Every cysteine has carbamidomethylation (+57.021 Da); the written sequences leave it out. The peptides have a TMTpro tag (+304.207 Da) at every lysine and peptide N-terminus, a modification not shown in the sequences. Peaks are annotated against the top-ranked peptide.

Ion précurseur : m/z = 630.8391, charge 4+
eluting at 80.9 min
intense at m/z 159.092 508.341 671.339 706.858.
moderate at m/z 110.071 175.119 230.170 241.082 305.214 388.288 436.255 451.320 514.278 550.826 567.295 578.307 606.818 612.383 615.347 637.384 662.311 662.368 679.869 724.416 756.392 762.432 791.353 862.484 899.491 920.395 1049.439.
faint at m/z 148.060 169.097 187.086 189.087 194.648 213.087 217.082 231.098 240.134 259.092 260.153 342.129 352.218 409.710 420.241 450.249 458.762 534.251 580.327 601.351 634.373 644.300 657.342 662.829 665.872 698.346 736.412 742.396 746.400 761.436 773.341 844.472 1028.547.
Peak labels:
110.071 imm(H)
159.092 imm(W)
189.087 int. SE-CO
217.082 int. SE
305.214 intact tag
420.241 b(1)
450.249 b(5)^2+
451.320 y(1)
508.341 y(2)
514.278 b(6)^2+
578.307 b(7)^2+
606.818 b(8)^2+
634.373 b(3)
637.384 y(3)
662.829 b(9)-NH3^2+
671.339 b(9)^2+
698.346 b(10)-NH3^2+
706.858 b(10)^2+
724.416 y(4)
756.392 b(11)^2+
762.432 b(4)
899.491 b(5)
Candidate: DTIQHQQGEAVWVSEGK
Posterior probability: 99%
Modifications: only the fixed ones; Molecular formula: C98[13C]14H176N26[15N]4O35; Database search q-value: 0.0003; Protein: Tight junction protein 2 (TJP2, Q9UDY2); Protein positions: 873-889; Species: Homo sapiens; Order not shown by the fragments: T2-I3, W12-V13
Likely also present: IEDVTPIPSDSTRR [z=3] - y(1) 175.119, b(3) 662.368, b(4) 761.436, b(5) 862.484, y(9) 1028.547

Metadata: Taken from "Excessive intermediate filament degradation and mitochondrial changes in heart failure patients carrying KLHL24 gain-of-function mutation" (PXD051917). The sample is from Homo sapiens. Digestion enzyme: trypsin. Spectra were recorded on Orbitrap Exploris 480 using HCD fragmentation.